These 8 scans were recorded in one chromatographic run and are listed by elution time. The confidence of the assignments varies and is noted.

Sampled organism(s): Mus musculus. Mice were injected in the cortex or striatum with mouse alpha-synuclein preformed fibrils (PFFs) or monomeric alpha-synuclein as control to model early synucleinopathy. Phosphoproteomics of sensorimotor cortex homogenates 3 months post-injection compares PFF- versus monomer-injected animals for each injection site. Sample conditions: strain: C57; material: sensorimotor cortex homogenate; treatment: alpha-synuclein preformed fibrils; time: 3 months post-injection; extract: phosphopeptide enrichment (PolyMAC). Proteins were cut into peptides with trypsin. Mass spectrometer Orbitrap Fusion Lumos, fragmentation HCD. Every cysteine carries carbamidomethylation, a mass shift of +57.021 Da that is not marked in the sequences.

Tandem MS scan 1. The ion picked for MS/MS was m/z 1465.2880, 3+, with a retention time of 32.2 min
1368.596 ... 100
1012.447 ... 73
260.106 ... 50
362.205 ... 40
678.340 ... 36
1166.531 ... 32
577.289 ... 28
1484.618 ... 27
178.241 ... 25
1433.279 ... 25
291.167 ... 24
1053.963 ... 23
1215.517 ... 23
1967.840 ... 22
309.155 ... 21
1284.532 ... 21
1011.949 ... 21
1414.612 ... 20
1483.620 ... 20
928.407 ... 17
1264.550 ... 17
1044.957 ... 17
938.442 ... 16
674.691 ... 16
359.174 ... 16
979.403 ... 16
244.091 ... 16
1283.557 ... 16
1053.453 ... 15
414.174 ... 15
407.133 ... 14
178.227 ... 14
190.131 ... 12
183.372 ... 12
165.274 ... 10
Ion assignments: y_3 +GSK = 291.167, y_4 +A = 362.205, y_6 +SQ = 577.289, y_7 +T = 678.340, y_12 = 1283.557, y_14 +AE = 1483.620, y_19++ = 1011.949, b_2 +MQ = 260.106, b_3 +V = 359.174, y_20-H3PO4++ = 1053.453, b_34-H3PO4++ = 1967.840, PQT(+79.97) internal = 407.133, y_20-H3PO4++ isotope = 1053.963, y_14 isotope = 1484.618
What it could be: {"MQVDQEEPHTEEQQQQPQT(+79.97)PAENKAESEEMETSQAGSK": 0.80, "MQVDQEEPHT(+79.97)EEQQQQPQTPAENKAESEEMETSQAGSK": 0.10}

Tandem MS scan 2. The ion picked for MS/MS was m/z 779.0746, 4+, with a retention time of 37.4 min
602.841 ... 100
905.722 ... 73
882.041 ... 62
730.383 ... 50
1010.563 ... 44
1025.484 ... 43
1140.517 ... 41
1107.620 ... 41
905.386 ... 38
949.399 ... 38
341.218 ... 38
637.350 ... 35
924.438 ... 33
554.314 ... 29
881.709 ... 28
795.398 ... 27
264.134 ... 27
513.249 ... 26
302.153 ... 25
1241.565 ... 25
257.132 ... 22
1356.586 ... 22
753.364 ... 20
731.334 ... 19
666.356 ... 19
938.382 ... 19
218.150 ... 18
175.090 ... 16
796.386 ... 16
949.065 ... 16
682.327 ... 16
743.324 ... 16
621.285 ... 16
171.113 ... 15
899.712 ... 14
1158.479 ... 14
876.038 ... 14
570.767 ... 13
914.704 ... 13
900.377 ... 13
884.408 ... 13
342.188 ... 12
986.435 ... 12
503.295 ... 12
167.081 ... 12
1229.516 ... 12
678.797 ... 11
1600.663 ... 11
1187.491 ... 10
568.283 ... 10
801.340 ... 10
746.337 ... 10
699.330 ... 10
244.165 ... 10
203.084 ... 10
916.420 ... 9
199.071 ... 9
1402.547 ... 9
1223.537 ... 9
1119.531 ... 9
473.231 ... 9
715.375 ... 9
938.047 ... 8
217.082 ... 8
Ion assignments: y_2 +AK = 218.150, y_4 +RE = 503.295, y_5 +Y = 666.356, y_6 +E = 795.398, y_7 +E = 924.438, y_8 +T = 1025.484, y_8++ = 513.249, y_9 +D = 1140.517, y_9++ = 570.767, y_10 +T = 1241.565, y_10++ = 621.285, y_11 +D = 1356.586, y_11++ = 678.797, y_12++ +E = 743.324, y_13 +D = 1600.663, y_24+++ = 938.047, b_2 +GL = 171.113, b_3 +M = 302.153, AGGR internal = 342.188, y_24+++ isotope = 938.382
What it could be: {"GLMAGGRPEGQYS(+79.97)EDEDTDTEEYREAK": 0.50, "GLMAGGRPEGQY(+79.97)SEDEDTDTEEYREAK": 0.45}

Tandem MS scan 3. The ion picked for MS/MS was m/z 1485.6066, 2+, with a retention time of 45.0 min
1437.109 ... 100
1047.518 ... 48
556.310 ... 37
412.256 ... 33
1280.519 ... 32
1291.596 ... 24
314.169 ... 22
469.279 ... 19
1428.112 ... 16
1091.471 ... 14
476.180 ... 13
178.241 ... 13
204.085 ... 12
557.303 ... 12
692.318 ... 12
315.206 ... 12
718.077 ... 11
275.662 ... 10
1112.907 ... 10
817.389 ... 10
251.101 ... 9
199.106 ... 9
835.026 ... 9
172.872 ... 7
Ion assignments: y_3 +PAK = 315.206, y_4 +P = 412.256, y_5 +G = 469.279, y_6 +S = 556.310, y_10 = 1047.518, y_12 +ED = 1291.596, b_3 +VVD = 314.169, b_6 +YSQ = 692.318, b_11-H3PO4 = 1280.519, YS internal = 251.101
What it could be: {"VVDYSQFQES(+79.97)DDADEDYGRDSGPPAK": 0.70, "VVDYS(+79.97)QFQESDDADEDYGRDSGPPAK": 0.15, "none of these": 0.15}

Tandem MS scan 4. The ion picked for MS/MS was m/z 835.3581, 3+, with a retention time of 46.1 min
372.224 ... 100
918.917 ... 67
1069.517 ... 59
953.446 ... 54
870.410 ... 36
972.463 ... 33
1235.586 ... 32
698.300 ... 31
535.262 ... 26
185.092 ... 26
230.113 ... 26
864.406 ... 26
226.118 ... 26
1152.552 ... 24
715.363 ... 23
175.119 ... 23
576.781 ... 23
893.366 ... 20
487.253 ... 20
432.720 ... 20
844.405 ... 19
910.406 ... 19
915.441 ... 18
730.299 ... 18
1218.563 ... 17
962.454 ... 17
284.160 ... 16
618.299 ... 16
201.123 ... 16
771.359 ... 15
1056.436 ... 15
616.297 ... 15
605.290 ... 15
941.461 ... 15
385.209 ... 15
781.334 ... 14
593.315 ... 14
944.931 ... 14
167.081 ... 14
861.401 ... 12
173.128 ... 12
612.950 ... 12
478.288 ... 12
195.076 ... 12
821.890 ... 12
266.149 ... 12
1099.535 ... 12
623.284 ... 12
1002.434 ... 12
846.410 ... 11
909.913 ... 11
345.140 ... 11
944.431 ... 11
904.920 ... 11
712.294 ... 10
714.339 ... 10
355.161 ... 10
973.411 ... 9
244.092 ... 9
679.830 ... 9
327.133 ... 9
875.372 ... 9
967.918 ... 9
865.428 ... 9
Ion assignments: y_1 +R = 175.119, y_3 +FR = 478.288, y_4 +D = 593.315, y_7++ +GVD = 432.720, y_10++ +HED = 623.284, y_11++ +L = 679.830, b_2 +LS = 201.123, y_12-H3PO4++ = 714.339, y_13-H3PO4++ = 771.359, y_15-H3PO4++ = 870.410, y_17-H3PO4++ = 1002.434, b_3-H2O = 284.160, b_4-H2O = 385.209, a_2 = 173.128
What it could be: {"LSTTPS(+79.97)PTNS(+79.97)LHEDGVDDFRR": 0.55, "LSTT(+79.97)PSPTNS(+79.97)LHEDGVDDFRR": 0.30, "LST(+79.97)TPSPTNS(+79.97)LHEDGVDDFRR": 0.15}

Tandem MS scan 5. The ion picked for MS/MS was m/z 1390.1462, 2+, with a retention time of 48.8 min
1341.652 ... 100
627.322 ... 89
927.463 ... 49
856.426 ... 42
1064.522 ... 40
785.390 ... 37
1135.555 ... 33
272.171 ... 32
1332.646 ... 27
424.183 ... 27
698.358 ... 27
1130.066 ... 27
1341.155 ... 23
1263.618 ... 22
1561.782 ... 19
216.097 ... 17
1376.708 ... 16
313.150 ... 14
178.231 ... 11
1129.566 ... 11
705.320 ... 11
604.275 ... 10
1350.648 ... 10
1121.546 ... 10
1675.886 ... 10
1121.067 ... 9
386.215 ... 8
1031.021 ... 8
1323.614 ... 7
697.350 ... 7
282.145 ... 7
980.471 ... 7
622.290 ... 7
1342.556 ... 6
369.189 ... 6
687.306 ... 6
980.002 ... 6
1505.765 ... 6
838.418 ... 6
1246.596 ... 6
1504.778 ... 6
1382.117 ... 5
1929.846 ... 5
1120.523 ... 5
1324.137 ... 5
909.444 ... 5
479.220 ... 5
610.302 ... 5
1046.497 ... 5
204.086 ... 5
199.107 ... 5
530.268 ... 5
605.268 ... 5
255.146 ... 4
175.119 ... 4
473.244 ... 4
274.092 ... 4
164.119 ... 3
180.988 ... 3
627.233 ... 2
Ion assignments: y_1 +R = 175.119, y_2 +P = 272.171, y_3 +N = 386.215, y_4 +S = 473.244, y_5 +G = 530.268, y_6 +P = 627.322, y_7 +A = 698.358, y_8 +S = 785.390, y_9 +A = 856.426, y_10 +A = 927.463, y_11 +H = 1064.522, y_12 +A = 1135.555, y_13 +Q = 1263.618, y_14 +L = 1376.708, y_16 +GQ = 1561.782, b_4 = 424.183, y_2-NH3 = 255.146, y_3-NH3 = 369.189, y_9-H2O = 838.418, y_13-NH3 = 1246.596, y_23-H3PO4++ = 1129.566, b_6-H2O = 604.275, b_7-H2O = 705.320, b_11-H3PO4 = 1120.523, prec-H3PO4++ = 1341.155, PT internal = 199.107, SQ internal = 216.097, PSQ internal = 313.150, y_23-H3PO4++ isotope = 1130.066
What it could be: {"(-17.03)-QPSQPTTS(+79.97)QSLGQLQAHAASAPGSNPR": 0.45, "(-17.03)-QPSQPTTSQS(+79.97)LGQLQAHAASAPGSNPR": 0.30, "(-17.03)-QPSQPTT(+79.97)SQSLGQLQAHAASAPGSNPR": 0.20, "(-17.03)-QPSQPT(+79.97)TSQSLGQLQAHAASAPGSNPR": 0.05}

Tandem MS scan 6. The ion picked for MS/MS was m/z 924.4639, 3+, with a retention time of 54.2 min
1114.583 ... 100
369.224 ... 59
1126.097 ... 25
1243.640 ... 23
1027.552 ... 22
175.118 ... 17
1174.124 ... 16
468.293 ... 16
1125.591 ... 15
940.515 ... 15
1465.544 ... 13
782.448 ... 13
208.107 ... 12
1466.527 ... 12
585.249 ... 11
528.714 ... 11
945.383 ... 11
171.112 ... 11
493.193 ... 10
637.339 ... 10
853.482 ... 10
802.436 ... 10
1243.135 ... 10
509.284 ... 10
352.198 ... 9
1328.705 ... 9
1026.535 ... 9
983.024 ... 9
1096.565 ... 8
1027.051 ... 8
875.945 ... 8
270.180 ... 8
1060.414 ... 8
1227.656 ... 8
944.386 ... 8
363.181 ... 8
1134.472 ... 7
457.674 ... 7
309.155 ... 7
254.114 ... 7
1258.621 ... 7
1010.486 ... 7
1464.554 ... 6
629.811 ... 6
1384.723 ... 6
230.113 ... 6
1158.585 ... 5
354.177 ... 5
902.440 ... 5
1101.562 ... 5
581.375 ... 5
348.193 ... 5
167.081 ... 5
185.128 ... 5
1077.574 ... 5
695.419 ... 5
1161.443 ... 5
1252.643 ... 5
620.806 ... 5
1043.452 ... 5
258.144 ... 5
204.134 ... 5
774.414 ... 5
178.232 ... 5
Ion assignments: y_1 +R = 175.118, y_3 +PP = 369.224, y_4 +V = 468.293, y_5 +I = 581.375, y_6 +N = 695.419, y_7 +S = 782.448, y_8 +A = 853.482, y_9 +S = 940.515, y_10 +S = 1027.552, y_11 +S = 1114.583, y_12 +I = 1227.656, y_13 +T = 1328.705, y_20++ = 983.024, y_21++ +S = 1026.535, y_23++ +PT = 1125.591, y_24++ +P = 1174.124, b_2 +AV = 171.112, b_3 +S = 258.144, y_3-NH3 = 352.198, y_11-H2O = 1096.565, b_10-NH3 = 1043.452, SAA internal = 230.113, y_23++ isotope = 1126.097
What it could be: {"AVSS(+79.97)PPTSPRPGSAATISSSASNIVPPR": 0.95}
Elemental formula: C114H192N35O43P; Bond coverage: 18 of 27; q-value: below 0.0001

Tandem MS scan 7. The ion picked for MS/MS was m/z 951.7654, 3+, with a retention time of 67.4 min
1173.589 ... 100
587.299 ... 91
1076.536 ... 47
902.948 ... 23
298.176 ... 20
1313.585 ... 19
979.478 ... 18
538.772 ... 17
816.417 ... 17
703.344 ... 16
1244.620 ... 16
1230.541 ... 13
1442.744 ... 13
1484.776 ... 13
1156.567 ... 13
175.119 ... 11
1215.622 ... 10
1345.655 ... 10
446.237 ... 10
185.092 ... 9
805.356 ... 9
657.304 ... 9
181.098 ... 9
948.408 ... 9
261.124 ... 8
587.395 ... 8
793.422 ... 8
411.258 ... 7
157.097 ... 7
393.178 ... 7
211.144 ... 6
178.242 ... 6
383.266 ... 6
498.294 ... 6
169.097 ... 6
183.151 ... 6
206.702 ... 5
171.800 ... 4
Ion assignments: y_1 +R = 175.119, y_4 +SSP = 446.237, y_6 +QE = 703.344, y_7 +L = 816.417, y_8 +Y = 979.478, y_9 +P = 1076.536, y_9++ = 538.772, y_10 +P = 1173.589, y_10++ = 587.299, y_11 +A = 1244.620, y_12 +T = 1345.655, y_13 +P = 1442.744, b_2 +SP = 185.092, b_3 +L = 298.176, b_4 +L = 411.258, b_5 +S = 498.294, b_8 +ASH = 793.422, b_12 = 1230.541, y_10-NH3 = 1156.567, b_13-H3PO4 = 1313.585, b_13-H3PO4++ = 657.304, a_2 = 157.097, a_4 = 383.266, AP internal = 169.097, PL-CO internal = 183.151, PL internal = 211.144, PY internal = 261.124
What it could be: {"SPLLSASHS(+79.97)GNVT(+79.97)PTAPPYLQESSPR": 0.75, "SPLLSAS(+79.97)HSGNVT(+79.97)PTAPPYLQESSPR": 0.15}

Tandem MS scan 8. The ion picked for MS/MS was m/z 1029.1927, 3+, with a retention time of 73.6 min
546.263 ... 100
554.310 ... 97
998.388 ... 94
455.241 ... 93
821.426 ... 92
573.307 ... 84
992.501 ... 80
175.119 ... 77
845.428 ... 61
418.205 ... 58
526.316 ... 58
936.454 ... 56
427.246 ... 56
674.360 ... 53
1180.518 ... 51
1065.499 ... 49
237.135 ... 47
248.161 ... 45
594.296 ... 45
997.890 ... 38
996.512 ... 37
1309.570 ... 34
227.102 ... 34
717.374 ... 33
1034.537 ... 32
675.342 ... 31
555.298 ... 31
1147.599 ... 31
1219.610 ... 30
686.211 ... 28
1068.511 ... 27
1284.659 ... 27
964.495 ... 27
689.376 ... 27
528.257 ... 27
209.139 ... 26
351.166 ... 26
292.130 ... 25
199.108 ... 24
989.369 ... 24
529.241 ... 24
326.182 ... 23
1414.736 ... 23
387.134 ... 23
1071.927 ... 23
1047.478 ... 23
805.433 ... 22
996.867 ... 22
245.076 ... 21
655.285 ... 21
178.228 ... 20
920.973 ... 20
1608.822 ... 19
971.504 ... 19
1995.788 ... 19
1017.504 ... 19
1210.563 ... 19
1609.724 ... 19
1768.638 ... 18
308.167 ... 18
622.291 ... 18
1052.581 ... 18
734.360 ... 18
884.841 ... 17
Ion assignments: y_2 +TK = 248.161, y_7 = 805.433, y_9 +QT = 1034.537, b_12++ = 594.296, y_9-NH3 = 1017.504, b_4-H3PO4 = 326.182
What it could be: {"AKGS(+79.97)PKPAAVEAVTAAGSQHIQTLTDEVTK": 0.55, "none of these": 0.45}